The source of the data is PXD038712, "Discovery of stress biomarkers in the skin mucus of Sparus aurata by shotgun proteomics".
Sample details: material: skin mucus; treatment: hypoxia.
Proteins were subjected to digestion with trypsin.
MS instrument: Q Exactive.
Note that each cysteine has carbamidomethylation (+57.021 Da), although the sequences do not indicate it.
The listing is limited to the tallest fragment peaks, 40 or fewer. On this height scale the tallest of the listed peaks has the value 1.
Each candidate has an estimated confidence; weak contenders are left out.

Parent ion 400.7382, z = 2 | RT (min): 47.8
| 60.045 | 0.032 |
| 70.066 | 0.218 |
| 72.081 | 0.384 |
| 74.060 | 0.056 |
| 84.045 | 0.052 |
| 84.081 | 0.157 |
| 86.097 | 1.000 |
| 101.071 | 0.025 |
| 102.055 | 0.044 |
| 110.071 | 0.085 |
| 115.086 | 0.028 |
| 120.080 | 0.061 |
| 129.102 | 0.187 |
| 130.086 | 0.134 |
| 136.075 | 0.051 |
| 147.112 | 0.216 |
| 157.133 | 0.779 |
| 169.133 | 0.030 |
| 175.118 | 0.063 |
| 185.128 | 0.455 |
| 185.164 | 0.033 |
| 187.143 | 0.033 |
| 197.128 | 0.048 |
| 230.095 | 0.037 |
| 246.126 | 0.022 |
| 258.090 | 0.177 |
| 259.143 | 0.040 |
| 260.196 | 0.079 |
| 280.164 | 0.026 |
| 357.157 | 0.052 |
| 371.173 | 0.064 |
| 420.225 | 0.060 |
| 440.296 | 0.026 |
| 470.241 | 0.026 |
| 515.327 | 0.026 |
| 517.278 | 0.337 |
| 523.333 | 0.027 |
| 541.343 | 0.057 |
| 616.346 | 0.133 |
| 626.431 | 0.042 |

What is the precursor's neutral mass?
Neutral mass = 2 × (m/z − 1.00728) = 799.462 Da.

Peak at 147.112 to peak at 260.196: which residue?
Delta = 113.084; match: leucine or isoleucine (L/I) (residue mass 113.084).

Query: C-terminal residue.
It is lysine (K).

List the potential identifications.
AIVPCIK
How sure: 99%

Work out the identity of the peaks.
mz,ion
147.112,y1
260.196,y2
420.225,y3
517.278,y4
259.143,y4^2
616.346,y5
185.128,b2
129.102,y1-H2O
130.086,y1-NH3
157.133,a2
169.133,VP-CO internal
197.128,VP internal
230.095,PC-CO internal
258.090,PC internal
357.157,VPC internal
371.173,PCI internal
470.241,IVPC internal
70.066,imm P
72.081,imm V
84.081,imm K-NH3
86.097,imm L/I